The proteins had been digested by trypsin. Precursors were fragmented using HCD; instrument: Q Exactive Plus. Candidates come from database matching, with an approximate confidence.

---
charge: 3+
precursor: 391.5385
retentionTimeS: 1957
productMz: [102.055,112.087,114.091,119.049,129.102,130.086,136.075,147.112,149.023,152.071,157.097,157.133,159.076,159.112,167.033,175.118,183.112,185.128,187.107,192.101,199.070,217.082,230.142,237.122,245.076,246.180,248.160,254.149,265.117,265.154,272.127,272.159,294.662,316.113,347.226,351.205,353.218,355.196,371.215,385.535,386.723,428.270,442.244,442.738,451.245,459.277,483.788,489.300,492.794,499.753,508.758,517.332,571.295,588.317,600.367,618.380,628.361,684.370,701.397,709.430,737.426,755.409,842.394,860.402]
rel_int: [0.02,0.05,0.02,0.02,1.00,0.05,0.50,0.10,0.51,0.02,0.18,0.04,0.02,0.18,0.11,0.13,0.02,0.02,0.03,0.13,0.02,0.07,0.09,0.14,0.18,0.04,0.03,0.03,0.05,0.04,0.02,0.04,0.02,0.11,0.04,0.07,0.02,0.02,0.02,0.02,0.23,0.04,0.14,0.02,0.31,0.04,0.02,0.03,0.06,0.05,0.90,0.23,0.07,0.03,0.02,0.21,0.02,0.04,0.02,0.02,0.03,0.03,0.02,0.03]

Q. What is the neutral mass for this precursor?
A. M = (m/z − 1.00728) × 3 = 1171.594 Da.

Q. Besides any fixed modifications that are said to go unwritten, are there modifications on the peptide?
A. Modifications to report: none.

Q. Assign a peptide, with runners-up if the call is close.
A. GVDEALEAGRR
Confidence: 99%

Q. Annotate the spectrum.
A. 129.102 a2; 508.758 y9²⁺; 451.245 y8²⁺; 386.723 y7²⁺; 245.076 int. DE; 157.097 b2; 175.118 y1; 316.113 int. DEA; 230.142 y4²⁺; 351.205 y6²⁺; 217.082 int. DE-CO; 571.295 y5-NH3; 112.087 Imm-R-NH3; 684.370 y6-NH3; 157.133 int. AL-CO; 459.277 y4; 588.317 y5; 755.409 y7-NH3; 701.397 y6; 842.394 b9; 385.535 prec-H2O³⁺; 102.055 Imm-E; 185.128 int. AL; 371.215 y3-NH3; 294.662 y5²⁺

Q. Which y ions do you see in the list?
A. y1, y4, y5, y6, y7, y8 and y9.